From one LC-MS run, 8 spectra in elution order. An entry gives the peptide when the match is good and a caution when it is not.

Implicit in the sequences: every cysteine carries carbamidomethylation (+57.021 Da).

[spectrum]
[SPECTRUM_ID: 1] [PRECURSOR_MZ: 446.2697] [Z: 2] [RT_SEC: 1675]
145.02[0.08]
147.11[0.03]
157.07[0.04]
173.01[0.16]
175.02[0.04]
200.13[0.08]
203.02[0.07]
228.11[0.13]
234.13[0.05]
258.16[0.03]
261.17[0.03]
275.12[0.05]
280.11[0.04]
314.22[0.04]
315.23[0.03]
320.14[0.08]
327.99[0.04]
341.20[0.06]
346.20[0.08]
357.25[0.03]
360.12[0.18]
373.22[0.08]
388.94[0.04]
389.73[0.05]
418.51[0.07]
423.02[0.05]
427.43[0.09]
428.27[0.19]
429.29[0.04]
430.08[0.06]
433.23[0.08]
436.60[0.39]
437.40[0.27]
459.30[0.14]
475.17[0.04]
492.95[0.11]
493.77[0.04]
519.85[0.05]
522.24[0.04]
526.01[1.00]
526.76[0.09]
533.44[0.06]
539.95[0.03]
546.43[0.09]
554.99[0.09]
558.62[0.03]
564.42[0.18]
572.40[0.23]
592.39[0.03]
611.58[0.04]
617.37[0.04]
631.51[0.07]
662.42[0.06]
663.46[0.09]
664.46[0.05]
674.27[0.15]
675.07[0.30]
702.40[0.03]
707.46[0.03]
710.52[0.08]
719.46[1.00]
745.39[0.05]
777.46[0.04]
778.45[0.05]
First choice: TAFLIAQK
How sure: 0.99
Mass error: +2.6 ppm
Taxon: Bacillus subtilis
Peak labels: 145.02 (a2); 147.11 (y1); 173.01 (b2); 258.16 (y2-NH3); 275.12 (y2); 320.14 (b3); 346.20 (y3); 433.23 (b4); 459.30 (y4); 546.43 (b5); 572.40 (y5); 617.37 (b6); 702.40 (y6-NH3); 719.46 (y6); 745.39 (b7)

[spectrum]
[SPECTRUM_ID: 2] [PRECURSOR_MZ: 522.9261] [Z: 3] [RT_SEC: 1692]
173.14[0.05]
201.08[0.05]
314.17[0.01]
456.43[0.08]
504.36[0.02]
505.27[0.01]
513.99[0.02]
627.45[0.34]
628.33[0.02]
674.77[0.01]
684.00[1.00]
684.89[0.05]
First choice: SLIGERFTEEEQ[Deamidated]K
How sure: 0.70
Not ruled out: SLIGER[Deamidated]FTEEEQK, probability 0.05
Peak labels, taking the likeliest candidate: 173.14 (a2); 201.08 (b2); 314.17 (b3); 627.45 (y10++); 684.00 (y11++)

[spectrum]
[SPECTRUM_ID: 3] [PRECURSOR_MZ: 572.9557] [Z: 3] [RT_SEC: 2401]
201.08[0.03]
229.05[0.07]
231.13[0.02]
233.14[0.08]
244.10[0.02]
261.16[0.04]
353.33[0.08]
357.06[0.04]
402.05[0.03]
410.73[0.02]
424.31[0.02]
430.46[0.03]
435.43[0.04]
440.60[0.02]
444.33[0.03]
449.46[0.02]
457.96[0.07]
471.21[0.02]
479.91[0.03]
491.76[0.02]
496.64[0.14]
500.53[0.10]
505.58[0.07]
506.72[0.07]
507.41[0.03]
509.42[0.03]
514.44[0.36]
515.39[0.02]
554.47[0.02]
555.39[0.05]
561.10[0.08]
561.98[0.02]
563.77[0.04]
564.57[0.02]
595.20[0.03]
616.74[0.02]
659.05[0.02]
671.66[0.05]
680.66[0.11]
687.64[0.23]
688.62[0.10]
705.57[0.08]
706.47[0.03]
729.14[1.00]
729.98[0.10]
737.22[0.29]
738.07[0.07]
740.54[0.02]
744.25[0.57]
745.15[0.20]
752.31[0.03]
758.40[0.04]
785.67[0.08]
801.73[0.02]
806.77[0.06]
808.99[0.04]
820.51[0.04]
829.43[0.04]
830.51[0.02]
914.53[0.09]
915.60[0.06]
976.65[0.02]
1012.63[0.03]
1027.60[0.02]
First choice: FIDAEHALDPVYAQK
How sure: 0.98
Mass error: -3.8 ppm
Taxon: Bacillus subtilis
Peak labels: 233.14 (a2); 261.16 (b2); 410.73 (y7++); 509.42 (y4); 555.39 (b10++); 729.14 (y13++); 820.51 (y7)

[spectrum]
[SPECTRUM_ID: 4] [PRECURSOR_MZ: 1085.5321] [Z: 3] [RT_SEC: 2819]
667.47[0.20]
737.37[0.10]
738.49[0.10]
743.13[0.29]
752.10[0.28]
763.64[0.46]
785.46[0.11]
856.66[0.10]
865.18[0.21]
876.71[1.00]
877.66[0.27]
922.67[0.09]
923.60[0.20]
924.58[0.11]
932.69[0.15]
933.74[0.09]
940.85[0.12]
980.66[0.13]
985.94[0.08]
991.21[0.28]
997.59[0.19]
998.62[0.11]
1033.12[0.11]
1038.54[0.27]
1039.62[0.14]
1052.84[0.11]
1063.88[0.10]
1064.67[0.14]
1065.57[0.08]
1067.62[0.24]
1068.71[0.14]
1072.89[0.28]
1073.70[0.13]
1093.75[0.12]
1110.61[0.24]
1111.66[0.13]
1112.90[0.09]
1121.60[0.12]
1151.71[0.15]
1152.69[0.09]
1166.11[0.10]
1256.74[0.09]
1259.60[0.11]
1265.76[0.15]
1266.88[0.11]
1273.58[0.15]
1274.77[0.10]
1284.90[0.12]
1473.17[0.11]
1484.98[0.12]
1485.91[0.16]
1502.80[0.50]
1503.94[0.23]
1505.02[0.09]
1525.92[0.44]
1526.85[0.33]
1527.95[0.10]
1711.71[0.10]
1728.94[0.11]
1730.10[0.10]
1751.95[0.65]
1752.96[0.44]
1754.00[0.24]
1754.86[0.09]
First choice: QRGPIDGSWIYTQPEPYNIN[Deamidated]GETVQVYK at M+1
How sure: 0.70
Not ruled out: QRGPIDGSWIYTQPEPYN[Deamidated]IN[Deamidated]GETVQVYK, probability 0.10
Peak labels, taking the likeliest candidate: 667.47 (b6); 737.37 (y6); 752.10 (b13++); 763.64 (y13++); 865.18 (b15++); 876.71 (y15++); 923.60 (y8); 924.58 (y8 isotope); 940.85 (y16++); 991.21 (y17++); 997.59 (b9); 998.62 (b9 isotope); 1038.54 (y9); 1039.62 (y9 isotope); 1072.89 (y18++); 1110.61 (b10); 1111.66 (b10 isotope); 1151.71 (y10); 1152.69 (y10 isotope); 1166.11 (b20++); 1256.74 (b11-NH3 or y21-H2O++); 1265.76 (y11); 1266.88 (y11 isotope); 1502.80 (b13); 1503.94 (b13 isotope); 1525.92 (y13); 1526.85 (y13 isotope); 1728.94 (b15); 1730.10 (b15 isotope); 1751.95 (y15); 1752.96 (y15 isotope)

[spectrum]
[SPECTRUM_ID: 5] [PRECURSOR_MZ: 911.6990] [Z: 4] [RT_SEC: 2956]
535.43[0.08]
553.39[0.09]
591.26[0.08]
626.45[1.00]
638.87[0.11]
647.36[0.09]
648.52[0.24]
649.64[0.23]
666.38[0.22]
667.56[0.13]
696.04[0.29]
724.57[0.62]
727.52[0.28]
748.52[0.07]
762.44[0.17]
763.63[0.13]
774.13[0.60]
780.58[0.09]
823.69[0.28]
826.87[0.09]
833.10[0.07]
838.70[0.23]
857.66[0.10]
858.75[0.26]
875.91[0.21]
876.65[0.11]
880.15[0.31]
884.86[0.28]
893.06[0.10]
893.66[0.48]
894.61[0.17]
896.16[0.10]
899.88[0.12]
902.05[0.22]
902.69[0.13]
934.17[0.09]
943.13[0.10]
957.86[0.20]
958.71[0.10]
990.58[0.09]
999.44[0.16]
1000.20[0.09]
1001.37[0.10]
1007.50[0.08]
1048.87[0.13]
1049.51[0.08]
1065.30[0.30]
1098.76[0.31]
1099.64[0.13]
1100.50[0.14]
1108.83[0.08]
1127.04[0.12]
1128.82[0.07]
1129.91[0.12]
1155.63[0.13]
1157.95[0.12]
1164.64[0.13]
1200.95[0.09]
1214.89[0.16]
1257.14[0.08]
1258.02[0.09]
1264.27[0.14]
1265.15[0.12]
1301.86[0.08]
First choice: MGSGTDASEFADKEPFDVLVVGGGPAGASAAIYTARK at M+1
How sure: 0.40
Peak labels: 696.04 (y15++); 724.57 (y16++); 762.44 (b15++); 774.13 (y17++); 823.69 (y18++); 880.15 (y19++); 893.66 (y8); 894.61 (y8 isotope); 943.13 (b18++); 999.44 (b19++); 1098.76 (b21++); 1127.04 (b22++); 1155.63 (b23++)

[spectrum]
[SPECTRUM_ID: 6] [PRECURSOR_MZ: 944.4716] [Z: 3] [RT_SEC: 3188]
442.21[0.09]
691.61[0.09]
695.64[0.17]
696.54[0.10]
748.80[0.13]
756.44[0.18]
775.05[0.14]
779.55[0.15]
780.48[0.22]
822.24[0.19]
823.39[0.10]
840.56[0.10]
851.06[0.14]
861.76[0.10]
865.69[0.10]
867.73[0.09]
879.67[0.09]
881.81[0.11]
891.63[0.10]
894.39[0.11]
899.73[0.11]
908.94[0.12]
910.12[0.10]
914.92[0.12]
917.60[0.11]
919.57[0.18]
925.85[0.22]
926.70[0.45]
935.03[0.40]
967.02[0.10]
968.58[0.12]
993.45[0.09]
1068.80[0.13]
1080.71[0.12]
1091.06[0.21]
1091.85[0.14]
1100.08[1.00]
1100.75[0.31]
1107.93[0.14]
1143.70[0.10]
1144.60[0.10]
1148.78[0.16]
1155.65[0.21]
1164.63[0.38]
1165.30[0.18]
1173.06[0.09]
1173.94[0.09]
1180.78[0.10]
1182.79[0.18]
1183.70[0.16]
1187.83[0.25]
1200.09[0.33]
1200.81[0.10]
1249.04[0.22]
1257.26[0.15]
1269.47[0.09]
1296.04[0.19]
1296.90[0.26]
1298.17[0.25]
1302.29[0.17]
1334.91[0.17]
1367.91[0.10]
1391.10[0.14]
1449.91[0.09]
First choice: LGFNAEPVRLGQVN[Deamidated]GETQYALDYFK at M+1
How sure: 0.75
Not ruled out: LGFN[Deamidated]AEPVRLGQVN[Deamidated]GETQYALDYFK, probability 0.10
Taxon: Bacillus subtilis
Peak labels, taking the likeliest candidate: 691.61 (b13++); 756.44 (y6); 775.05 (y13++); 867.73 (y15++); 919.57 (y7); 1080.71 (b10-NH3); 1100.08 (y19++); 1148.78 (y9); 1164.63 (y20++); 1187.83 (b22++); 1200.09 (y21++); 1257.26 (y22++); 1269.47 (b23++); 1334.91 (y11); 1449.91 (y12)

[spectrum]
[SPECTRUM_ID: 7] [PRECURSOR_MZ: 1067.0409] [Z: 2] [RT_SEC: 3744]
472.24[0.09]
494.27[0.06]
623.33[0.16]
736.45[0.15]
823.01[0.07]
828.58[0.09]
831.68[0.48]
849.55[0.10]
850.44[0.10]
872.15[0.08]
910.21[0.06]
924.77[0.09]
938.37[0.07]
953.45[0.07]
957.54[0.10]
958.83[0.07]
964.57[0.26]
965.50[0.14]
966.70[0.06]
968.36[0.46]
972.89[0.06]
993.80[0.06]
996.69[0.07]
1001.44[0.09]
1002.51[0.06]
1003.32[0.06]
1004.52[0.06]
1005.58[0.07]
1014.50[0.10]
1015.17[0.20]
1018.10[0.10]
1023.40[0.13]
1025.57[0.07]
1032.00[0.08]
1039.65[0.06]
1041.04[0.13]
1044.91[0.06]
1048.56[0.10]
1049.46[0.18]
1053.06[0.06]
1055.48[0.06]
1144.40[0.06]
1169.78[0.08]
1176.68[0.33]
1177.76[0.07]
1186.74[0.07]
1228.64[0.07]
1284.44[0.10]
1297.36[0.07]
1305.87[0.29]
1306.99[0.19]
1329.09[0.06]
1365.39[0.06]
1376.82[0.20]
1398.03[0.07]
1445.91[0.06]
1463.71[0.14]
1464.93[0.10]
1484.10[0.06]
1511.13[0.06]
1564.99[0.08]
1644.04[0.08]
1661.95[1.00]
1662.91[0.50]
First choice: VVSGEPTSAEIVDLLEDTMK
How sure: 0.99
Mass error: +5.3 ppm
Taxon: Bacillus subtilis
Peak labels: 472.24 (b5); 494.27 (y4); 623.33 (y5); 736.45 (y6); 828.58 (b9); 831.68 (y15++); 849.55 (y7); 924.77 (y17++); 957.54 (b10); 964.57 (y8); 965.50 (y8 isotope); 968.36 (y18++); 1169.78 (b12); 1176.68 (y10); 1177.76 (y10 isotope); 1305.87 (y11); 1306.99 (y11 isotope); 1376.82 (y12); 1445.91 (y13-H2O); 1463.71 (y13); 1564.99 (y14); 1644.04 (y15-H2O); 1661.95 (y15); 1662.91 (y15 isotope)

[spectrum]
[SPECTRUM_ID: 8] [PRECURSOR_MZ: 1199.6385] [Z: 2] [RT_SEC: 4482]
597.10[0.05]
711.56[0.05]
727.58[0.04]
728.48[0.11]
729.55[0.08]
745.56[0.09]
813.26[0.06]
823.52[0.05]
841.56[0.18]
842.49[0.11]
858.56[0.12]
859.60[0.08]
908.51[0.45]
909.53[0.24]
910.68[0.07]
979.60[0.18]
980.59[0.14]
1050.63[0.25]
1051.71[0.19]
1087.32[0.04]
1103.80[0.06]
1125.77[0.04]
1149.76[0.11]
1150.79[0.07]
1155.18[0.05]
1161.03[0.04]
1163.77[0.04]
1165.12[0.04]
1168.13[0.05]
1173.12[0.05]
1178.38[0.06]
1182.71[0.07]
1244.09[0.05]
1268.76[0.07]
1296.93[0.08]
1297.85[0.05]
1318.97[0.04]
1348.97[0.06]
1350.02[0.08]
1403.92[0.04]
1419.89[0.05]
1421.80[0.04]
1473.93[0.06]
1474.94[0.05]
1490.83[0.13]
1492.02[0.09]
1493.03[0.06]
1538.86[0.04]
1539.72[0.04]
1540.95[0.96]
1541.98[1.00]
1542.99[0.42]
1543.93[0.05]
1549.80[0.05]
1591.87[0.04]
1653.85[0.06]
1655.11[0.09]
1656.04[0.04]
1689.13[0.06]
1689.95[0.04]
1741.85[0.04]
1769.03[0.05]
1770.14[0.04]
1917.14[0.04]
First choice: ILANAFDIPFFVAAPLSTFDTK
How sure: 0.90
Mass error: +0.2 ppm
Taxon: Bacillus subtilis
Peak labels: 727.58 (b7-H2O); 728.48 (b7-NH3); 745.56 (b7); 841.56 (b8-NH3); 842.49 (b8-NH3 isotope); 858.56 (b8); 859.60 (b8 isotope); 908.51 (y8); 909.53 (y8 isotope); 979.60 (y9); 980.59 (y9 isotope); 1050.63 (y10); 1051.71 (y10 isotope); 1149.76 (y11); 1150.79 (y11 isotope); 1296.93 (y12); 1297.85 (y12 isotope); 1348.97 (b12); 1419.89 (b13); 1473.93 (b14-NH3); 1474.94 (b14-NH3 isotope); 1490.83 (b14); 1492.02 (b14 isotope); 1540.95 (y14); 1541.98 (y14 isotope); 1653.85 (y15); 1769.03 (y16)

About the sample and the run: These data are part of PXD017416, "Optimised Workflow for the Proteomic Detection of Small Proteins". The sample was sourced from Bacillus subtilis subsp. subtilis str. 168. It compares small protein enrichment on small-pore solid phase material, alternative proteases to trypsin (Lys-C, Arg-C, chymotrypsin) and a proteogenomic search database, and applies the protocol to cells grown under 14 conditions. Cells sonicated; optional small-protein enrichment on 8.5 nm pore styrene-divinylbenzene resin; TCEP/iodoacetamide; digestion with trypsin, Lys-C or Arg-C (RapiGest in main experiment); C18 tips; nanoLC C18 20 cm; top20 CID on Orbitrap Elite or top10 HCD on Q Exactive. Sample conditions: strain: 168 trp+; material: cells (intracellular proteins); extract: Lys-C digest; method: LTQ Orbitrap Elite, CID. Proteins were cut into peptides with trypsin. Fragmentation type: CID. Fragments were measured at unit resolution, so match them within 0.5 m/z.